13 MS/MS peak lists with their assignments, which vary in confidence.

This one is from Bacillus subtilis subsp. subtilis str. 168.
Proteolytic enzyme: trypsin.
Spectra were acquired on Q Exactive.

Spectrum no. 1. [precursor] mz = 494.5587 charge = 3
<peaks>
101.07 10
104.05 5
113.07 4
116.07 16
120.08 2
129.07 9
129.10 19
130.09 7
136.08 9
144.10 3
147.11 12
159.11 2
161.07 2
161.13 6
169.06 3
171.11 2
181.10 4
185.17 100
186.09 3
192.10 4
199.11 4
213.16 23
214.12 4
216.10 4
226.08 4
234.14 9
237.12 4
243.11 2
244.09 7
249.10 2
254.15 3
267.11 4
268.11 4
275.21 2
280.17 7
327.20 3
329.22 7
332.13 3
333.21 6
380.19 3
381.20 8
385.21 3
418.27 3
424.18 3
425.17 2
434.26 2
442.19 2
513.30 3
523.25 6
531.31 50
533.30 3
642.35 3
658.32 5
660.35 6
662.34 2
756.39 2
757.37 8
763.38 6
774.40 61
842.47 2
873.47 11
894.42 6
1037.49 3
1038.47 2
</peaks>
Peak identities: 147.11 is y1; 275.21 is y2; 418.27 is y3; 662.34 is y5; 763.38 is y6; 894.42 is y7; 1037.49 is y8; 129.07 is b2; 129.10 is y1-H2O; 130.09 is y1-NH3; 101.07 is a2; 104.05 is immonium M
Possible peptides:
1. AGQGME[Methyl]MTEDE[Methyl]KK	doubtful, 35%

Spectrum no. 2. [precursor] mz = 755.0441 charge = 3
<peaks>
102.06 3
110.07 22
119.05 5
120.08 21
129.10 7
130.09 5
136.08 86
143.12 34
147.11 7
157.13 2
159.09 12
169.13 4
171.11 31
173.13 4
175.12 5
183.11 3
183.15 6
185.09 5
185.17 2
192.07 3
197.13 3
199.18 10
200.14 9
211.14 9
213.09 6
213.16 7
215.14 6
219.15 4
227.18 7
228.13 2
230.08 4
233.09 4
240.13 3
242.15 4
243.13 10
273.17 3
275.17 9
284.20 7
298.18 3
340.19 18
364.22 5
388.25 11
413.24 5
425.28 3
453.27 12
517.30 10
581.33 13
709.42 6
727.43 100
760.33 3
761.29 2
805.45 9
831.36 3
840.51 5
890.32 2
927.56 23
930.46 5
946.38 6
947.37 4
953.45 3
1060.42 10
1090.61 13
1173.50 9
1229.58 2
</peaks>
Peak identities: 147.11 is y1; 275.17 is y2; 388.25 is y3; 517.30 is y4; 727.43 is y6; 364.22 is y6++; 840.51 is y7; 927.56 is y8; 1090.61 is y9; 171.11 is b2; 284.20 is b3; 413.24 is b4; 831.36 is b8; 946.38 is b9; 1060.42 is b10; 1173.50 is b11; 129.10 is y1-H2O; 130.09 is y1-NH3; 709.42 is y6-H2O; 143.12 is a2; 183.15 is IP-CO internal; 185.17 is VI-CO internal; 200.14 is NL-CO internal; 211.14 is IP internal; 213.16 is VI internal; 215.14 is IE-CO internal; 228.13 is NL internal; 230.08 is DN internal; 242.15 is LQ internal; 243.13 is IE internal; 298.18 is SIP internal; 340.19 is PLE internal; 453.27 is IPLE internal; 581.33 is PLELQ internal; 102.06 is immonium E; 136.08 is immonium Y
Possible peptides:
1. AVIECEDADNLYSIPLELQK	fairly confident, 90%

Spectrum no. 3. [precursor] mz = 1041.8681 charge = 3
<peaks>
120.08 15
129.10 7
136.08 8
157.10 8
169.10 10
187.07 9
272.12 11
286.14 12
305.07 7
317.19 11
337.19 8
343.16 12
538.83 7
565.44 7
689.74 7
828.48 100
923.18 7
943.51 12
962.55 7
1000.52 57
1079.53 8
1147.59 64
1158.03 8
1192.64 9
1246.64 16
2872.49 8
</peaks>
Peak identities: 317.19 is y3; 828.48 is y8; 943.51 is y9; 1000.52 is y10; 1147.59 is y11; 1246.64 is y12; 157.10 is b2; 286.14 is b3; 1079.53 is b10; 1192.64 is b11; 129.10 is a2; 169.10 is PA internal; 187.07 is GE internal; 272.12 is AEA internal; 343.16 is AGVD internal; 120.08 is immonium F; 136.08 is immonium Y
Possible peptides:
1. VGELGEYLAFLAEAGVDAAVFGDPAVLMAAR with an M+1 precursor	fairly confident, 90%
Matched intensity: 85%
Bonds covered: 10 of 30
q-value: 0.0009

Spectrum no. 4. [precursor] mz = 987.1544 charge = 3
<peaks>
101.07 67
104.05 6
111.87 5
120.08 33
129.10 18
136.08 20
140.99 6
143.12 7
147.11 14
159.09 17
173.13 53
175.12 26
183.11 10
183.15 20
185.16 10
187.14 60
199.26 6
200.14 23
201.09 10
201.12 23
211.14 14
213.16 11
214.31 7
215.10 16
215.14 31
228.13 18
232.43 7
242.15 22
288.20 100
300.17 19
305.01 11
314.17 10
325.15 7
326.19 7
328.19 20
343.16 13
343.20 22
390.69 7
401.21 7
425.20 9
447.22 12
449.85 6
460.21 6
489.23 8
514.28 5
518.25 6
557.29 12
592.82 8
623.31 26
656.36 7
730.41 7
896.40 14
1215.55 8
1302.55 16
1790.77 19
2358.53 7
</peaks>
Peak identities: 175.12 is y1; 288.20 is y2; 623.31 is y5; 1215.55 is y10; 1302.55 is y11; 1790.77 is y15; 215.14 is b2; 343.20 is b3; 557.29 is b5; 656.36 is b6; 187.14 is a2; 314.17 is VDV internal; 328.19 is DVL internal; 489.23 is PIYD internal; 101.07 is immonium Q; 136.08 is immonium Y; 159.09 is immonium W
Possible peptides:
1. TLQVDVLWLTPIYDSPQHDN[Deamidated]GYDIR	fairly confident, 85%
2. TLQVDVLWLTPIYDSPQ[Deamidated]HDNGYDIR	doubtful, 5%
Positional isomers that this scan does not fully resolve.
Matched intensity: 49%
Bonds covered: 10 of 24

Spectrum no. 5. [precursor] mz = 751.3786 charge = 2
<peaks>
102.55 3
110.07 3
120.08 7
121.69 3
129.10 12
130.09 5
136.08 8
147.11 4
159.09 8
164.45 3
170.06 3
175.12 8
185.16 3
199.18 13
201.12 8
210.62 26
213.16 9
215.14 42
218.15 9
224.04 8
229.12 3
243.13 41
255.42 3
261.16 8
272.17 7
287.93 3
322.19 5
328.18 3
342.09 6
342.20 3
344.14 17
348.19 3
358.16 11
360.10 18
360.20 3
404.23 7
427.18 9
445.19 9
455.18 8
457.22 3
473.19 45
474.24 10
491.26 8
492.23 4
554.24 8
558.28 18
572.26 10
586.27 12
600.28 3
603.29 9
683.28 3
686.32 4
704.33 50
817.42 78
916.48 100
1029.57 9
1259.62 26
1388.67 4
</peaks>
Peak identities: 360.20 is y3; 474.24 is y4; 603.29 is y5; 704.33 is y6; 817.42 is y7; 916.48 is y8; 1029.57 is y9; 1259.62 is y11; 1388.67 is y12; 243.13 is b2; 358.16 is b3; 473.19 is b4; 586.27 is b5; 457.22 is y4-NH3; 686.32 is y6-H2O; 455.18 is b4-H2O; 215.14 is a2; 445.19 is a4; 558.28 is a5; 185.16 is IV-CO internal; 201.12 is DI-CO internal; 213.16 is IV internal; 229.12 is DI internal; 342.09 is EDD-H2O internal; 344.14 is DDI internal; 360.10 is EDD internal
Possible peptides:
1. IEDDIVITENGNR[Methyl]	tentative, 40%

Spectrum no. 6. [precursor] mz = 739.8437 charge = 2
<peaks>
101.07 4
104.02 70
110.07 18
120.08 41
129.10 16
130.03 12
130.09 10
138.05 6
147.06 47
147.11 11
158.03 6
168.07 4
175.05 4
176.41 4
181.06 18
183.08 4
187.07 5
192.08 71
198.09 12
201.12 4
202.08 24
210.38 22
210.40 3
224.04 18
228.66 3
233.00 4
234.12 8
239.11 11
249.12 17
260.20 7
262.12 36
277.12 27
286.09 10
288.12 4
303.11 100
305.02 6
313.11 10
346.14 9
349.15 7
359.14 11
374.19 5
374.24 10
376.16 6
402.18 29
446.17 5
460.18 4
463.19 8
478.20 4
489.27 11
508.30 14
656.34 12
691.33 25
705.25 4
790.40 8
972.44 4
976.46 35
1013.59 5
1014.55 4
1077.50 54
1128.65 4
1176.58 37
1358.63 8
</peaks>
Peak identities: 147.11 is y1; 260.20 is y2; 374.24 is y3; 489.27 is y4; 691.33 is y6; 790.40 is y7; 976.46 is y9; 1077.50 is y10; 1176.58 is y11; 303.11 is b2; 402.18 is b3; 129.10 is y1-H2O; 130.09 is y1-NH3; 286.09 is b2-NH3; 147.06 is a1; 374.19 is a3; 288.12 is TGE internal; 101.07 is immonium Q
Possible peptides:
1. C[+71.0371]QVTGEVSDDNLK	fairly confident, 90%

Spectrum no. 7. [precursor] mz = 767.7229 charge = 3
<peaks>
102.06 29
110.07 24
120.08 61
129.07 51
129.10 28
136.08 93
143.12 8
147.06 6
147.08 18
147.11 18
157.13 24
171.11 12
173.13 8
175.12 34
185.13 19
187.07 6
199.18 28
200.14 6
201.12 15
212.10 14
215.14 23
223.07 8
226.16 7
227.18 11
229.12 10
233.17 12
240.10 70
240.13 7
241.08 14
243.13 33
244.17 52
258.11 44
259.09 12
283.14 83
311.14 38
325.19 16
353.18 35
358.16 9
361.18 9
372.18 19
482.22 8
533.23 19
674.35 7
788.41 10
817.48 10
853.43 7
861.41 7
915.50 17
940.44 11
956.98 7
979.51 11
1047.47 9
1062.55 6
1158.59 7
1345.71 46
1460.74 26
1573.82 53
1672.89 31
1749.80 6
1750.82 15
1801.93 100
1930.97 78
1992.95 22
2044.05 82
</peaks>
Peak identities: -
Possible peptides: no confident match

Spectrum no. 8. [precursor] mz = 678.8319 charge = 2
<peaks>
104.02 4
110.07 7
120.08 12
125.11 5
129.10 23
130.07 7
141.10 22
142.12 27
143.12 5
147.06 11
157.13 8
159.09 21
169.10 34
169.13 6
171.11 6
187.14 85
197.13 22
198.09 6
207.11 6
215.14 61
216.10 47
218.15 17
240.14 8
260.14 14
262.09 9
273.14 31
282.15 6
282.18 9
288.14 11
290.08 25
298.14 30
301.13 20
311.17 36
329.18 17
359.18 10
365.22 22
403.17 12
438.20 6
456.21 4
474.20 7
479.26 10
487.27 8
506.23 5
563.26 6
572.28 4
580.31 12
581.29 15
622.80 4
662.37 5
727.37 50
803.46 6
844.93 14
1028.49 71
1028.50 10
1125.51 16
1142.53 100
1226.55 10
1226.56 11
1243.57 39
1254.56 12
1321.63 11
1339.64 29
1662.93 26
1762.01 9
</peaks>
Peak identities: 218.15 is y2; 365.22 is y3; 479.26 is y4; 580.31 is y5; 727.37 is y6; 1028.49 is y8; 1142.53 is y9; 1243.57 is y10; 215.14 is b2; 329.18 is b3; 129.10 is y1-H2O; 282.15 is y5-NH3++; 506.23 is y8-NH3++; 1125.51 is y9-NH3; 563.26 is y9-NH3++; 1226.55 is y10-NH3; 197.13 is b2-H2O; 311.17 is b3-H2O; 187.14 is a2; 198.09 is TN-H2O internal; 216.10 is TN internal; 273.14 is NW-CO internal; 301.13 is NW internal; 120.08 is immonium F; 159.09 is immonium W
Possible peptides:
1. ITNWN[Deamidated]FTNFAK	confident, 98%
Matched intensity: 62%
Bonds covered: 8 of 10

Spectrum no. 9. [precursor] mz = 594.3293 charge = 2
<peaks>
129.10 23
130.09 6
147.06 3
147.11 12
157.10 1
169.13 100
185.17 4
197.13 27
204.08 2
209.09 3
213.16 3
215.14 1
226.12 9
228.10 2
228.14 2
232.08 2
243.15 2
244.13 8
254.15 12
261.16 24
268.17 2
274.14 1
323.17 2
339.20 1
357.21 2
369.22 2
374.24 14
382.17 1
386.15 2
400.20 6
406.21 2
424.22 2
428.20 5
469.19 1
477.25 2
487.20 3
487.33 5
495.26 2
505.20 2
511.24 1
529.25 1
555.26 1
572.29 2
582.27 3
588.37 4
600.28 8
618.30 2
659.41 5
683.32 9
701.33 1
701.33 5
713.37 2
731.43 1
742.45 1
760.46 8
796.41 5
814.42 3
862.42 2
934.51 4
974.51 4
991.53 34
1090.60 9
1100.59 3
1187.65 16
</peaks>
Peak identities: 147.11 is y1; 261.16 is y2; 374.24 is y3; 487.33 is y4; 588.37 is y5; 659.41 is y6; 760.46 is y7; 934.51 is y8; 991.53 is y9; 1090.60 is y10; 197.13 is b2; 254.15 is b3; 428.20 is b4; 529.25 is b5; 600.28 is b6; 701.33 is b7; 814.42 is b8; 129.10 is y1-H2O; 130.09 is y1-NH3; 243.15 is y2-H2O; 244.13 is y2-NH3; 357.21 is y3-NH3; 742.45 is y7-H2O; 974.51 is y9-NH3; 511.24 is b5-H2O; 582.27 is b6-H2O; 683.32 is b7-H2O; 796.41 is b8-H2O; 169.13 is a2; 400.20 is a4; 572.29 is a6; 1187.65 is precursor; 157.10 is VG internal; 204.08 is GC[+71.0371]-CO internal; 215.14 is TI internal; 228.14 is LN internal; 232.08 is GC[+71.0371] internal; 274.14 is TAT internal
Possible peptides:
1. PVGC[+71.0371]TATILNK	fairly confident, 90%

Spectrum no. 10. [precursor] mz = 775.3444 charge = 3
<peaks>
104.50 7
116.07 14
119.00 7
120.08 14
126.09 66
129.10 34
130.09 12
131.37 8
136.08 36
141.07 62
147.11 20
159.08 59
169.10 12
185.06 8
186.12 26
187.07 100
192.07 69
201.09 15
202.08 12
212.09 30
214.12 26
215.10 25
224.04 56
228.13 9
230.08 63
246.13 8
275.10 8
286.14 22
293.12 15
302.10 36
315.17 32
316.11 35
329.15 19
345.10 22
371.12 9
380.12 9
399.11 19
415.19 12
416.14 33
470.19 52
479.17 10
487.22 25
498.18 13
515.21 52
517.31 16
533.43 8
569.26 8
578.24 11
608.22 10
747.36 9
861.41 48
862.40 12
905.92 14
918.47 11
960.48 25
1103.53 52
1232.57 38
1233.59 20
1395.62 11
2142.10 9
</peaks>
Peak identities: 147.11 is y1; 517.31 is y4; 747.36 is y6; 861.41 is y7; 960.48 is y8; 1103.53 is y9; 1232.57 is y10; 1395.62 is y11; 187.07 is b2; 302.10 is b3; 416.14 is b4; 515.21 is b5; 129.10 is y1-H2O; 130.09 is y1-NH3; 399.11 is b4-NH3; 498.18 is b5-NH3; 159.08 is a2; 487.22 is a5; 286.14 is VDA internal; 316.11 is DAE internal; 329.15 is DNV internal; 345.10 is DDN internal; 479.17 is DAEY internal; 136.08 is immonium Y
Possible peptides:
1. ADDNVVDAEYEE[Methyl]VNDDQNKK	leaning, 80%
2. ADDNVVDAEYE[Methyl]EVNDDQNKK	doubtful, 5%
Positional isomers that this scan does not fully resolve.

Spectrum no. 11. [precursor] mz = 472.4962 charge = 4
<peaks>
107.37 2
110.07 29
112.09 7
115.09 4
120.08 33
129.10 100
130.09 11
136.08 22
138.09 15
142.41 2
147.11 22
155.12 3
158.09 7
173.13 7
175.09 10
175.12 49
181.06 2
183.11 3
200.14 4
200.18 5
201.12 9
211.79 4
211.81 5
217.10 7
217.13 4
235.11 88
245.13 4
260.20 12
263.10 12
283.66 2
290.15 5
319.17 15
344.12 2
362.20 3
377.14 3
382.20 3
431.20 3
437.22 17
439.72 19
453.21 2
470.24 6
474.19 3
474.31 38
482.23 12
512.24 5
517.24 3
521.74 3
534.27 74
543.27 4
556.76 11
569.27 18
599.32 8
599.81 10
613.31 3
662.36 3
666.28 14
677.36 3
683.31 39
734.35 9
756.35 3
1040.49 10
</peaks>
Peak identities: 175.12 is y1; 290.15 is y2; 437.22 is y3; 534.27 is y4; 662.36 is y5; 470.24 is b4; 382.20 is b6++; 439.72 is b7++; 556.76 is b9++; 613.31 is b10++; 677.36 is b11++; 158.09 is y1-NH3; 517.24 is y4-NH3; 453.21 is b4-NH3; 431.20 is b7-NH3++; 512.24 is b8-H2O++; 110.07 is immonium H; 112.09 is immonium R-NH3; 120.08 is immonium F; 136.08 is immonium Y
Possible peptides:
1. RTPN[Deamidated]RHDYALKPFDR	fairly confident, 90%
Matched intensity: 36%
Bonds covered: 9 of 14

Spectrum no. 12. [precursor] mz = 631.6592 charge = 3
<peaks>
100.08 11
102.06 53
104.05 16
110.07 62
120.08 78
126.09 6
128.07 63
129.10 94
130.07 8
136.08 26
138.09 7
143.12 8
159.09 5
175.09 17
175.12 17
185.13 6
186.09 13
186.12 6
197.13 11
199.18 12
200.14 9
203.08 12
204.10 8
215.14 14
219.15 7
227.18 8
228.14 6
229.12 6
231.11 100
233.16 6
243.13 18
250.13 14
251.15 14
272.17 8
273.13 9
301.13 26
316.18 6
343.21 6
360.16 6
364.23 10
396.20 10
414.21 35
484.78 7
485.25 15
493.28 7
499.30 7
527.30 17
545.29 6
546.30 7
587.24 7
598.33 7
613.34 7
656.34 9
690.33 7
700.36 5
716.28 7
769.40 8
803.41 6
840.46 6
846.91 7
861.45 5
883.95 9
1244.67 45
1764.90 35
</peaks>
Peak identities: -
Possible peptides: none found

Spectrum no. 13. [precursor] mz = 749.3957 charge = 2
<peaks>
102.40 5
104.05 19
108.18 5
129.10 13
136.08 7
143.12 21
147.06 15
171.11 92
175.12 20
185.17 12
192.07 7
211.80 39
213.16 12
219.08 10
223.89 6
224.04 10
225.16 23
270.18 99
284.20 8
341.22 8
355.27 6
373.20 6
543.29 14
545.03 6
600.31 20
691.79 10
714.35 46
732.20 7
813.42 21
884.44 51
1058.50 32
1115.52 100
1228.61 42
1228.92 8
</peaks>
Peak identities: 175.12 is y1; 543.29 is y5; 600.31 is y6; 714.35 is y7; 813.42 is y8; 1058.50 is y10; 1115.52 is y11; 1228.61 is y12; 171.11 is b2; 270.18 is b3; 143.12 is a2; 185.17 is VL-CO internal; 213.16 is VL internal; 284.20 is AVL internal; 341.22 is AVLG internal
Possible peptides:
1. VAVLGC[+71.0371]AVNGPGE[+14.0157]AR	doubtful, 35%